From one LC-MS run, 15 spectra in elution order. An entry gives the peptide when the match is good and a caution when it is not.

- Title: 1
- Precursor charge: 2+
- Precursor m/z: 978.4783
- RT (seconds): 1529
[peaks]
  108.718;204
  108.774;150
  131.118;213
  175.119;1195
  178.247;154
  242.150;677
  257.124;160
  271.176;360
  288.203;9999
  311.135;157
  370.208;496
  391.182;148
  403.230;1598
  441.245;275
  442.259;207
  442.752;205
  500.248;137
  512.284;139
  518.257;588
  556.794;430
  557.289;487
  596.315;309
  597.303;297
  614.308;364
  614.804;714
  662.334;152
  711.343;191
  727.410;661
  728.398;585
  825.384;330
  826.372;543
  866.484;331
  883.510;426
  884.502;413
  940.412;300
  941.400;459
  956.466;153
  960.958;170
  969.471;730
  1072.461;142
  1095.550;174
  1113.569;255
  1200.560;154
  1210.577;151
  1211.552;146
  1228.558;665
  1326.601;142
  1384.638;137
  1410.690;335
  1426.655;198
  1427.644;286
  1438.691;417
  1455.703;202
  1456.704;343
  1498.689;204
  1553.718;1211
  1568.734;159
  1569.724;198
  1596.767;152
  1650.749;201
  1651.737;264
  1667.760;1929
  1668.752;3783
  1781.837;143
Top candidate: IQQAATDDNDRPIN(+0.98)DIR - almost certain, 99%
Formula: C79H130N26O32; Calculated monoisotopic mass: 1954.9344 Da; Precursor error: +3.9 ppm; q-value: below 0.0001
Annotated peaks: 175.119 y1; 288.203 y2; 403.230 y3; 518.257 y4; 728.398 y6; 884.502 y7; 1113.569 y9; 557.289 y9²⁺; 614.804 y10²⁺; 242.150 b2; 370.208 b3; 441.245 b4; 512.284 b5; 1072.461 b10; 1228.558 b11; 1438.691 b13; 1553.718 b14; 1668.752 b15; 1781.837 b16; 271.176 y2-NH3; 500.248 y4-H2O; 614.308 y5-NH3; 866.484 y7-H2O; 1095.550 y9-H2O; 1210.577 y10-H2O; 1326.601 y11-NH3; 1426.655 y12-H2O; 1427.644 y12-NH3; 1498.689 y13-NH3; 1568.734 y14-H2O; 1569.724 y14-NH3; 596.315 b6-NH3; 711.343 b7-NH3; 825.384 b8-H2O; 826.372 b8-NH3; 940.412 b9-NH3; 1211.552 b11-NH3; 1650.749 b15-H2O; 1651.737 b15-NH3; 1200.560 a11; 969.471 prec-H2O²⁺; 257.124 int QQ

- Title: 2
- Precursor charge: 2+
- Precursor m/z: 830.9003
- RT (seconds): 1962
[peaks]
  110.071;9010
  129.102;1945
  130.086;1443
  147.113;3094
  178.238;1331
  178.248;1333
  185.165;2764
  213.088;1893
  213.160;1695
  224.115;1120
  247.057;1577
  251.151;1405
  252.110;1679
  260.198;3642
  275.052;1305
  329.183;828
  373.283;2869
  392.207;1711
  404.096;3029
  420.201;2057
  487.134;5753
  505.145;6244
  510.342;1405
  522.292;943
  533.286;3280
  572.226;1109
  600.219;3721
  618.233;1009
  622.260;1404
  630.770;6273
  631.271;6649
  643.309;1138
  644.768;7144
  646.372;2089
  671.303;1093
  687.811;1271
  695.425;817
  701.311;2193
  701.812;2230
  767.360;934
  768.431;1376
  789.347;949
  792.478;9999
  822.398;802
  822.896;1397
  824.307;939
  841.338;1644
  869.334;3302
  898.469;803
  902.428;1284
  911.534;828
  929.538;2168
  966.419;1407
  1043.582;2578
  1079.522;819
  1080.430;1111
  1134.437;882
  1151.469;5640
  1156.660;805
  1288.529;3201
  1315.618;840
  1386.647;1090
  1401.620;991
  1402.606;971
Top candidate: C(+39.99)METINHPNAHLIK - more likely than not, 75%
Annotated peaks: 147.113 y1; 260.198 y2; 373.283 y3; 510.342 y4; 695.425 y6; 792.478 y7; 929.538 y8; 1043.582 y9; 522.292 y9²⁺; 1156.660 y10; 275.052 b2; 404.096 b3; 505.145 b4; 618.233 b5; 869.334 b7; 1080.430 b9; 1151.469 b10; 1288.529 b11; 644.768 b11²⁺; 1401.620 b12; 701.311 b12²⁺; 129.102 y1-H2O; 130.086 y1-NH3; 487.134 b4-H2O; 600.219 b5-H2O; 1134.437 b10-NH3; 247.057 a2; 841.338 a7; 822.398 prec-NH3²⁺; 224.115 int NH-CO; 251.151 int HL; 252.110 int NH; 329.183 int TIN; 420.201 int HPNA; 533.286 int PNAHL; 646.372 int PNAHLI; 110.071 immonium H; 701.812 b12²⁺ 13C; 822.896 prec-NH3²⁺ 13C

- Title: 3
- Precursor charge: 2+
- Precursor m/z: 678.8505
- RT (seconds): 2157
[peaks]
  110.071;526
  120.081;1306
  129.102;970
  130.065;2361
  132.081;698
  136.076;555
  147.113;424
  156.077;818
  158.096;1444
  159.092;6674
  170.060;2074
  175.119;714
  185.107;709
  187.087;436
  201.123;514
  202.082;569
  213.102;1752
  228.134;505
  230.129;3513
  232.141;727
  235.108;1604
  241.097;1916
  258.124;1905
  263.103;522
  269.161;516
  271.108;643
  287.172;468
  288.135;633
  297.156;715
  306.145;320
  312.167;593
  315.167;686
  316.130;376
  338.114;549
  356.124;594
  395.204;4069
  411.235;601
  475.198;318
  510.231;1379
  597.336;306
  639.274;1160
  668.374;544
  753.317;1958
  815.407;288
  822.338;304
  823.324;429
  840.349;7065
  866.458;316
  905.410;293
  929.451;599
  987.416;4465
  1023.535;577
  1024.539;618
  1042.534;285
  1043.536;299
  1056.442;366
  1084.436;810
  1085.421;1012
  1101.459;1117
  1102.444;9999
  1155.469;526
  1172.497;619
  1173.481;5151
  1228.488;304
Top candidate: GGSIINM(+15.99)ASVVGVH - highly likely, 90%
Formula: C57H97N17O19S; Calculated monoisotopic mass: 1355.6867 Da; Precursor error: -0.2 ppm; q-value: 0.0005; Specificity: one end was not made by the enzyme
Annotated peaks: 156.077 y1; 312.167 y3; 411.235 y4; 597.336 y6; 668.374 y7; 815.407 y8; 929.451 y9; 1042.534 y10; 202.082 b3; 315.167 b4; 297.156 b4-H2O; 287.172 a4; 110.071 immonium H; 1043.536 y10 13C

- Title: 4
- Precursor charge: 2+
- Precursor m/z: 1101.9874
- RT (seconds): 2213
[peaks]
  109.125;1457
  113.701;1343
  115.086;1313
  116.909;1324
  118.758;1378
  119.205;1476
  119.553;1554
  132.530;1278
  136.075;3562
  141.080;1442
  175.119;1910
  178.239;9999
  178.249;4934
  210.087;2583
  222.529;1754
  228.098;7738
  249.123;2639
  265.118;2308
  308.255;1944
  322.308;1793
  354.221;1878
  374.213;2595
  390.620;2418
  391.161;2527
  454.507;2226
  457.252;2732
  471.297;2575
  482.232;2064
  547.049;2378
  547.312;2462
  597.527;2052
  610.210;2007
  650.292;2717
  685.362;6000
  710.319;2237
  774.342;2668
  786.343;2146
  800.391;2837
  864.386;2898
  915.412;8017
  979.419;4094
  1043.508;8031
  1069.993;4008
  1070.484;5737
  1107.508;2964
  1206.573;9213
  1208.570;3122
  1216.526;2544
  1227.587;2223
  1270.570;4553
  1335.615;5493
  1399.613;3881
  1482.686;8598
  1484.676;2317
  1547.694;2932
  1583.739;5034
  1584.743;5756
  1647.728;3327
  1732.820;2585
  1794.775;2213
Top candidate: GSTYFTFEYKDDVEM(+15.99)AQR - almost certain, 99%
Formula: C97H139N23O34S; Calculated monoisotopic mass: 2201.9576 Da; Precursor error: +1.2 ppm; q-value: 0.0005; Specificity: one end was not made by the enzyme
Annotated peaks: 175.119 y1; 374.213 y3; 650.292 y5; 864.386 y7; 979.419 y8; 1107.508 y9; 1270.570 y10; 1399.613 y11; 1647.728 y13; 457.252 y4-CH4SO; 685.362 y6-CH4SO; 800.391 y7-CH4SO; 915.412 y8-CH4SO; 1043.508 y9-CH4SO; 1206.573 y10-CH4SO; 1335.615 y11-CH4SO; 1482.686 y12-CH4SO; 1583.739 y13-CH4SO; 228.098 b3-H2O; 391.161 b4-H2O; 786.343 b7-H2O; 136.075 immonium Y; 1584.743 y13-CH4SO 13C

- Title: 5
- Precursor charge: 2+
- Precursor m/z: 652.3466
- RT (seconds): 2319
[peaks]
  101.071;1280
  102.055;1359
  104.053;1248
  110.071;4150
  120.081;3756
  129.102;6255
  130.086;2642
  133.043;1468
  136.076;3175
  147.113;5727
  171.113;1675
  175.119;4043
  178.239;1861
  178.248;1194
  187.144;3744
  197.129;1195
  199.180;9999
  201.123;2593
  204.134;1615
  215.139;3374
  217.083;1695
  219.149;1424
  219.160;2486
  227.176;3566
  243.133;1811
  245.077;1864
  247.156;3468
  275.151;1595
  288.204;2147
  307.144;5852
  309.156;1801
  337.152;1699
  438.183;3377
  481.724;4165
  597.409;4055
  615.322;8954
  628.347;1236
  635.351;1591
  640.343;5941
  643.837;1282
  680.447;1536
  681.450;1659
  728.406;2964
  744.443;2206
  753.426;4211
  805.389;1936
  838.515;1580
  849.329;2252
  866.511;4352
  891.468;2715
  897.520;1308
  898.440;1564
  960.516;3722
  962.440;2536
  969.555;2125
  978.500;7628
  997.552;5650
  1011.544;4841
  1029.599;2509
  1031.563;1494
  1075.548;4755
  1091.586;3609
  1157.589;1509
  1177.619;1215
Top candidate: (+26.02)-RAGITDIIMC(+57.02)K - less likely, 30%
Annotated peaks: 147.113 y1; 307.144 y2; 438.183 y3; 640.343 b6; 753.426 b7; 866.511 b8; 997.552 b9; 1157.589 b10; 129.102 y1-H2O; 130.086 y1-NH3; 838.515 a8; 969.555 a9; 643.837 prec-NH3²⁺; 104.053 immonium M; 133.043 immonium C(cam)

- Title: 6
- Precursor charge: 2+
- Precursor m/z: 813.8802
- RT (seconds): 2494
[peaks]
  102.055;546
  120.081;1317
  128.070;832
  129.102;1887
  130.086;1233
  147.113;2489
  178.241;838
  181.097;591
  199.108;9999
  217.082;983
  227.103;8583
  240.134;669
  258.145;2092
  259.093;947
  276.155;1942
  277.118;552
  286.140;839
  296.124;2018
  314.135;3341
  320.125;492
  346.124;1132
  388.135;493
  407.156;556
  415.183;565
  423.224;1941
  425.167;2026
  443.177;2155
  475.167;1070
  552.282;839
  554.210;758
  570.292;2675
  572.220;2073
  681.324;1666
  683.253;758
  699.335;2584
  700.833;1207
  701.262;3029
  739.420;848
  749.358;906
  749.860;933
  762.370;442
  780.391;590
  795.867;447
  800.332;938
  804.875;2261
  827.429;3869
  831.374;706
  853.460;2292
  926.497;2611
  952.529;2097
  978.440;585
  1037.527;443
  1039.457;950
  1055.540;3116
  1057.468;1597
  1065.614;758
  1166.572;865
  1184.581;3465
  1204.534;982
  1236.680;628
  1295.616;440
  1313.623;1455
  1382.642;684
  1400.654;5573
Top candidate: (+26.02)-EASEEEVKEFFEK - highly likely, 90%
Calculated monoisotopic mass: 1625.7461 Da; Precursor error: -0.1 ppm; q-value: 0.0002
Annotated peaks: 147.113 y1; 276.155 y2; 423.224 y3; 570.292 y4; 699.335 y5; 827.429 y6; 926.497 y7; 1055.540 y8; 1184.581 y9; 1313.623 y10; 1400.654 y11; 700.833 y11²⁺; 227.103 b2; 314.135 b3; 443.177 b4; 572.220 b5; 701.262 b6; 800.332 b7; 1057.468 b9; 1204.534 b10; 129.102 y1-H2O; 130.086 y1-NH3; 258.145 y2-H2O; 552.282 y4-H2O; 681.324 y5-H2O; 1037.527 y8-H2O; 1166.572 y9-H2O; 1295.616 y10-H2O; 1382.642 y11-H2O; 296.124 b3-H2O; 425.167 b4-H2O; 554.210 b5-H2O; 683.253 b6-H2O; 1039.457 b9-H2O; 128.070 a1; 199.108 a2; 286.140 a3; 415.183 a4; 804.875 prec-H2O²⁺; 217.082 int SE; 259.093 int EE; 277.118 int EF; 346.124 int SEE; 388.135 int EEE; 475.167 int SEEE; 102.055 immonium E; 120.081 immonium F

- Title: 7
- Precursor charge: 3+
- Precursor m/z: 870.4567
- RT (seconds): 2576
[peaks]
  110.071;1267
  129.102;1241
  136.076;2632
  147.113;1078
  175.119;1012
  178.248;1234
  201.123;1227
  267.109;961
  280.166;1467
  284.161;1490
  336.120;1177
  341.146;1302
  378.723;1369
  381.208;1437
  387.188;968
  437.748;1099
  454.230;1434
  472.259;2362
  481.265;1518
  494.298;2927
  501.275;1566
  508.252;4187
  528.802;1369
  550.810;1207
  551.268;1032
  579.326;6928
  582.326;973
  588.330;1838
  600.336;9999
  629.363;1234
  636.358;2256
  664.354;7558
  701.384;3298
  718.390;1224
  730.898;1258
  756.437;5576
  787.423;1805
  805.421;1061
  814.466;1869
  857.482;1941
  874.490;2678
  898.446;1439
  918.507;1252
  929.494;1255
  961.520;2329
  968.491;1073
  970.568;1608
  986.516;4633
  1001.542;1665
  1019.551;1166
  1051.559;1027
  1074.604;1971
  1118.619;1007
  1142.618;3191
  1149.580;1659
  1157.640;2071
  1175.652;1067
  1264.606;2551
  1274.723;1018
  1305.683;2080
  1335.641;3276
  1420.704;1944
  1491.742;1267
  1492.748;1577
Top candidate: RHEQIPLSLTVADYGDLTPGGELK - almost certain, 99%
Formula: C115H185N31O38; Calculated monoisotopic mass: 2608.3497 Da; Precursor error: -0.5 ppm; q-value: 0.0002; Specificity: one end was not made by the enzyme
Annotated peaks: 147.113 y1; 600.336 y6; 701.384 y7; 814.466 y8; 929.494 y9; 986.516 y10; 1149.580 y11; 1264.606 y12; 1335.641 y13; 551.268 b4; 664.354 b5; 381.208 b6²⁺; 874.490 b7; 437.748 b7²⁺; 961.520 b8; 481.265 b8²⁺; 1074.604 b9; 1175.652 b10; 588.330 b10²⁺; 1274.723 b11; 730.898 b13²⁺; 898.446 b16²⁺; 129.102 y1-H2O; 582.326 y6-H2O; 472.259 b8-H2O²⁺; 528.802 b9-H2O²⁺; 1157.640 b10-H2O; 579.326 b10-H2O²⁺; 636.358 a5; 201.123 int LS; 267.109 int HE; 336.120 int DYG; 341.146 int PGGE; 387.188 int TVAD; 454.230 int PGGEL; 508.252 int HEQI; 110.071 immonium H; 136.076 immonium Y

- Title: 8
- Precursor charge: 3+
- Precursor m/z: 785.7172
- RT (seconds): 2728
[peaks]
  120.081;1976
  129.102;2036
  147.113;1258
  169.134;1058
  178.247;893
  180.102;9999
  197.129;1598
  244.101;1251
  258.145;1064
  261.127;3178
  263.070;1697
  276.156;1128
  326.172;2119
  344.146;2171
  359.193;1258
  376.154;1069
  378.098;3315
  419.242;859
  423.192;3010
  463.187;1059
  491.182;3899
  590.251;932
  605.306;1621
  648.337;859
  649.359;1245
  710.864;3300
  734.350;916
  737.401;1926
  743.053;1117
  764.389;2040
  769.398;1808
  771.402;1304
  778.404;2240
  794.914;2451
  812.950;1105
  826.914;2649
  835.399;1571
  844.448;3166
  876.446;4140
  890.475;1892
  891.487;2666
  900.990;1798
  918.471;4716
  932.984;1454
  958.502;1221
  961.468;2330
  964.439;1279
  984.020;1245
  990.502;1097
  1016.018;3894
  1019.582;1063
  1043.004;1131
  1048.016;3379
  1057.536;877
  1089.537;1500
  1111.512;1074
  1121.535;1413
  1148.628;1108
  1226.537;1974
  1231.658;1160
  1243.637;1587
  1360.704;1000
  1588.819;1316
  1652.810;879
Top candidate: IM(+15.99)DDIVDLEM(+31.99)EKIELIMEK - about even, 60%; IM(+15.99)DDIVDLEMEKIELIM(+31.99)EK - less likely, 30%
The doubt is over which residue is modified.
Annotated peaks (best match): 147.113 y1; 276.156 y2; 648.337 y10²⁺; 769.398 y12²⁺; 1652.810 y13; 826.914 y13²⁺; 876.446 y14²⁺; 932.984 y15²⁺; 990.502 y16²⁺; 1048.016 y17²⁺; 1121.535 y18²⁺; 261.127 b2; 376.154 b3; 491.182 b4; 129.102 y1-H2O; 258.145 y2-H2O; 1089.537 y18-CH4SO²⁺; 197.129 b2-CH4SO; 463.187 a4; 764.389 prec-CH4SO³⁺; 344.146 int DDI; 378.098 int M(+15.99)DD

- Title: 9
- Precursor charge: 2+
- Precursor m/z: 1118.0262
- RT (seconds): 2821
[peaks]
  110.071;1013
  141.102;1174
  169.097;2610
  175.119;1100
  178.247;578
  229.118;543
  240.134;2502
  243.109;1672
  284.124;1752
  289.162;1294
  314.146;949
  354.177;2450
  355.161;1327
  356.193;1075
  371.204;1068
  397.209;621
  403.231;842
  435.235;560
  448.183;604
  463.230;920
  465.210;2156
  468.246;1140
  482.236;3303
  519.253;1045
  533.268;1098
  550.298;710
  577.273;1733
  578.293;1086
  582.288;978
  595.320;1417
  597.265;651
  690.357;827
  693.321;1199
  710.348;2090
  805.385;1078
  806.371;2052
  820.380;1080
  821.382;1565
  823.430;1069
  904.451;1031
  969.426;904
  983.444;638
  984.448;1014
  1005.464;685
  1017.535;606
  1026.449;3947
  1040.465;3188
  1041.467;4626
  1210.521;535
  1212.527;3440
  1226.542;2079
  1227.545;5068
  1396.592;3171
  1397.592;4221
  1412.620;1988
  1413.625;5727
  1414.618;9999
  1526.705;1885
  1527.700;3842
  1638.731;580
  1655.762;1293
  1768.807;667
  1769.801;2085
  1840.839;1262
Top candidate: IDPAANQIWWGYGTETE(+14.02)NR - about even, 40%; IDPAANQIWWGYGTE(+14.02)TENR - less likely, 35%
The doubt is over which residue is modified.
Annotated peaks (best match): 175.119 y1; 289.162 y2; 533.268 y4; 820.380 y7; 983.444 y8; 1040.465 y9; 1226.542 y10; 1412.620 y11; 229.118 b2; 397.209 b4; 468.246 b5; 582.288 b6; 710.348 b7; 823.430 b8; 693.321 b7-NH3

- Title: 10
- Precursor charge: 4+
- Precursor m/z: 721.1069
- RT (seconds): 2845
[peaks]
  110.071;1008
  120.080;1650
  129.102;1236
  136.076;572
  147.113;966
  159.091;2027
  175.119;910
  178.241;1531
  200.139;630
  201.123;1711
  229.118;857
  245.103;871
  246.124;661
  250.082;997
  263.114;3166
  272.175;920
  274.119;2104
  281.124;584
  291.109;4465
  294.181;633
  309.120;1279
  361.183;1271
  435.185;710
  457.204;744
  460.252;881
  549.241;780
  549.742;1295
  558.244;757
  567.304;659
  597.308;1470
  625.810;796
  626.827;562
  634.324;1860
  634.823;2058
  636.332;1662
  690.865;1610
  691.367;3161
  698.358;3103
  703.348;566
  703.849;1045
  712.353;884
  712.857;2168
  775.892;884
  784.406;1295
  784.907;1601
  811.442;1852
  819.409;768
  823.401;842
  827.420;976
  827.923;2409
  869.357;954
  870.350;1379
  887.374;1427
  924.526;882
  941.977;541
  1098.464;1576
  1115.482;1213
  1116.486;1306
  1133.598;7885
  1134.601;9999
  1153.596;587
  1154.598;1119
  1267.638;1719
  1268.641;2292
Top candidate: QVKDEN(+0.98)GDIDISWINNDLITHVADR - highly likely, 90%; Q(+0.98)VKDENGDIDISWINNDLITHVADR - less likely, 5%
The doubt is over which residue is modified.
Formula: C123H193N35O45; Calculated monoisotopic mass: 2880.3890 Da; Precursor error: +3.3 ppm
Annotated peaks (best match): 175.119 y1; 361.183 y3; 460.252 y4; 597.308 y5; 698.358 y6; 811.442 y7; 924.526 y8; 1153.596 y10; 1267.638 y11; 634.324 y11²⁺; 690.865 y12²⁺; 827.420 y14²⁺; 887.374 b8; 1115.482 b10; 558.244 b10²⁺; 625.810 y11-NH3²⁺; 869.357 b8-H2O; 870.350 b8-NH3; 435.185 b8-H2O²⁺; 1098.464 b10-NH3; 549.241 b10-H2O²⁺; 200.139 a2; 457.204 int INND; 110.071 immonium H; 159.091 immonium W; 634.823 y11²⁺ 13C; 1116.486 b10 13C; 1268.641 y11 13C

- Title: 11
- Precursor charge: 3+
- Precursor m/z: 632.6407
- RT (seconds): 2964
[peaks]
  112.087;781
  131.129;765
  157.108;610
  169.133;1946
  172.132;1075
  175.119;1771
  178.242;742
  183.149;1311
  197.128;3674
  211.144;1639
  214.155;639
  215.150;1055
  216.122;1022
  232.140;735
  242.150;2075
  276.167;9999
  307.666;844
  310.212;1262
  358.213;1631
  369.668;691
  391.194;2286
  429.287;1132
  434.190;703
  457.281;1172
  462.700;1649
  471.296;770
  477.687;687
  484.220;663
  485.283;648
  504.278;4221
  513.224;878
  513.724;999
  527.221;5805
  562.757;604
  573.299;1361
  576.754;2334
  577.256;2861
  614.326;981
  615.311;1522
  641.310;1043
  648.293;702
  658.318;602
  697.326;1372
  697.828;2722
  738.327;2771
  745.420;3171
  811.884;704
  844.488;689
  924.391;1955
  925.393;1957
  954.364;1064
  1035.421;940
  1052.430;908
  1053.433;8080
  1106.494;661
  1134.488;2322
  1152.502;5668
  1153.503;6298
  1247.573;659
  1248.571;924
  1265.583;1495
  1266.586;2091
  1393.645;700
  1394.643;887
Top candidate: VPLFINEGEVIQIDTR with an iron(III) ion in place of three protons (+52.911 Da) (unlocalised) - highly likely, 90%
Annotated peaks: 175.119 y1; 276.167 y2; 391.194 y3; 504.278 y4; 745.420 y6; 844.488 y7; 513.724 y8²⁺; 197.128 b2; 310.212 b3; 457.281 b4; 1052.430 b9; 157.108 y1-H2O; 614.326 y5-H2O; 615.311 y5-NH3; 307.666 y5-H2O²⁺; 169.133 a2; 429.287 a4; 358.213 int PLF; 471.296 int PLFI; 112.087 immonium R-NH3

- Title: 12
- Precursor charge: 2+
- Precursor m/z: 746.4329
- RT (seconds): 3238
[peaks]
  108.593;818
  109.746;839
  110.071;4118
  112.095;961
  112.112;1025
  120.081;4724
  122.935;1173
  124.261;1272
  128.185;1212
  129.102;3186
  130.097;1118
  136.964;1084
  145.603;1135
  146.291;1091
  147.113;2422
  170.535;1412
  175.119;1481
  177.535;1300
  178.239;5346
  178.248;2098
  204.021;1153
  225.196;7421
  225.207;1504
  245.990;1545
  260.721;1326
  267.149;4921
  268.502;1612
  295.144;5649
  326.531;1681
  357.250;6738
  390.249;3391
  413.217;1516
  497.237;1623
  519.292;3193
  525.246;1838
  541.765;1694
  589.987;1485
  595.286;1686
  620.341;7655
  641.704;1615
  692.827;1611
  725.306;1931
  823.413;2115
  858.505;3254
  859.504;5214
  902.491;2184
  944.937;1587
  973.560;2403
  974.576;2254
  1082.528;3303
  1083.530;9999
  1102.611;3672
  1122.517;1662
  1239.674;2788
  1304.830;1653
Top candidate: (+26.02)-LLHELNLFEPIK - more likely than not, 75%
Annotated peaks: 147.113 y1; 357.250 y3; 973.560 y8; 1102.611 y9; 1239.674 y10; 620.341 y10²⁺; 390.249 b3; 519.292 b4; 859.504 b7; 129.102 y1-H2O; 112.112 a1; 225.196 a2; 110.071 immonium H; 120.081 immonium F

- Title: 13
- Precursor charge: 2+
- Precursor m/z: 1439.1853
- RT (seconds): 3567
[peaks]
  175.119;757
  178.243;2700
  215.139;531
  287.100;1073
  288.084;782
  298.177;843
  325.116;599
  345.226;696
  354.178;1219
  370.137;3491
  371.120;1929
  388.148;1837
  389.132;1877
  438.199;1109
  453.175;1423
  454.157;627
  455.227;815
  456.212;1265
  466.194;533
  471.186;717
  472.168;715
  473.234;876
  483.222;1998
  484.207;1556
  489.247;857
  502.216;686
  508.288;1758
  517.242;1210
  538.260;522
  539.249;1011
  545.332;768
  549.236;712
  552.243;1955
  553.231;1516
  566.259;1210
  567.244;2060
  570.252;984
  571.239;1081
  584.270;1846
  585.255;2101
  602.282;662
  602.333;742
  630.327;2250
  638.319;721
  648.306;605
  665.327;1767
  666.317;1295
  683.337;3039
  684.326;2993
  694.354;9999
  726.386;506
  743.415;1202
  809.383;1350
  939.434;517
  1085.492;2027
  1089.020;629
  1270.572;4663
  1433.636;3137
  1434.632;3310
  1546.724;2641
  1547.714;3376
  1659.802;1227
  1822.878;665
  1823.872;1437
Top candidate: N(+0.98)GNTITVPAGQYILYGEFEDGEYGIR - about even, 50%; NGN(+0.98)TITVPAGQYILYGEFEDGEYGIR - about even, 40%
The doubt is over which residue is modified.
Annotated peaks (best match): 175.119 y1; 345.226 y3; 508.288 y4; 694.354 y6; 809.383 y7; 1085.492 y9; 1434.632 y12; 1547.714 y13; 1823.872 y15; 1089.020 y19²⁺; 287.100 b3; 388.148 b4; 602.282 b6; 370.137 b4-H2O; 371.120 b4-NH3; 483.222 b5-H2O; 484.207 b5-NH3; 584.270 b6-H2O; 585.255 b6-NH3; 683.337 b7-H2O; 684.326 b7-NH3; 215.139 int TI; 298.177 int TVP; 354.178 int PAGQ; 517.242 int PAGQY; 630.327 int PAGQYI

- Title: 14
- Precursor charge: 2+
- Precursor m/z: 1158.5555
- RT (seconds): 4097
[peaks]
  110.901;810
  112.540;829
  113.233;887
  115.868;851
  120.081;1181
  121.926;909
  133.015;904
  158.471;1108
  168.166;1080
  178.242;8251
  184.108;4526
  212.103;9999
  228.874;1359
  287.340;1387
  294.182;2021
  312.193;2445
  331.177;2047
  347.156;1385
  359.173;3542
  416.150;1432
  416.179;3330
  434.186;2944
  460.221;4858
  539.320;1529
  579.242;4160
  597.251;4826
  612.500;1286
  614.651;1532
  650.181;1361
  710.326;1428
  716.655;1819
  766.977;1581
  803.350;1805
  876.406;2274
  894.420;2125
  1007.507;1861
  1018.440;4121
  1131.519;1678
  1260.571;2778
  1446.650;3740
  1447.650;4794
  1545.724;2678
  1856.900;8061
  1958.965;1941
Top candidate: (+26.02)-NAFTPLTVWEISQAFSYC(+57.02)R - highly likely, 90%
Calculated monoisotopic mass: 2315.1045 Da; Precursor error: -3.5 ppm; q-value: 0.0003
Annotated peaks: 803.350 y6; 1018.440 y8; 1131.519 y9; 1260.571 y10; 1446.650 y11; 1545.724 y12; 1856.900 y15; 212.103 b2; 359.173 b3; 460.221 b4; 184.108 a2; 331.177 a3; 294.182 int TPL-H2O; 312.193 int TPL; 120.081 immonium F; 1447.650 y11 13C

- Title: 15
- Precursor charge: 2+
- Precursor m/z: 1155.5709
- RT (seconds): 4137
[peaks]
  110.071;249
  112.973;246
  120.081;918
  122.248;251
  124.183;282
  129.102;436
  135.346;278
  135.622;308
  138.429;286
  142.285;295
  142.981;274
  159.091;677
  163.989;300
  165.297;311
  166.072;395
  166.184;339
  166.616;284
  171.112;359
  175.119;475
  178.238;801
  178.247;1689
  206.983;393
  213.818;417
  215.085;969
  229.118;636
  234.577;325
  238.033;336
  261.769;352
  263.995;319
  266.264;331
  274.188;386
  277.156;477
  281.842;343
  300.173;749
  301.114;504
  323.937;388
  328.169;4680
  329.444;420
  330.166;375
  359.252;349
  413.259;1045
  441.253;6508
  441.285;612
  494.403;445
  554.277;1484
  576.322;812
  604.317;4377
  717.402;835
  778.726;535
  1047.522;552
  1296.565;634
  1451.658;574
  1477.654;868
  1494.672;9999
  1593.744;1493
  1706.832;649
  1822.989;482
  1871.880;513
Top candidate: (+26.02)-MGILYLVPTPVGNMEDMTFR - about even, 40%
Annotated peaks: 175.119 y1; 554.277 y4; 1296.565 y11; 1494.672 y13; 1593.744 y14; 1706.832 y15; 215.085 b2; 328.169 b3; 441.253 b4; 604.317 b5; 717.402 b6; 1477.654 y13-NH3; 300.173 a3; 413.259 a4; 576.322 a5; 171.112 int GI; 277.156 int LY; 120.081 immonium F

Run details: The biological material was derived from Prevotella intermedia ATCC 25611 = DSM 20706. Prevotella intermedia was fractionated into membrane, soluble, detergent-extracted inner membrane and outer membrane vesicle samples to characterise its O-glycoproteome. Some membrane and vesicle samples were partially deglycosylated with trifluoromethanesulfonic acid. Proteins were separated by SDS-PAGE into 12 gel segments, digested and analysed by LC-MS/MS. Experimental condition: strain: ATCC 25611. The protein sample was treated with trypsin for digestion. Run on Orbitrap Fusion Lumos, fragmented with HCD.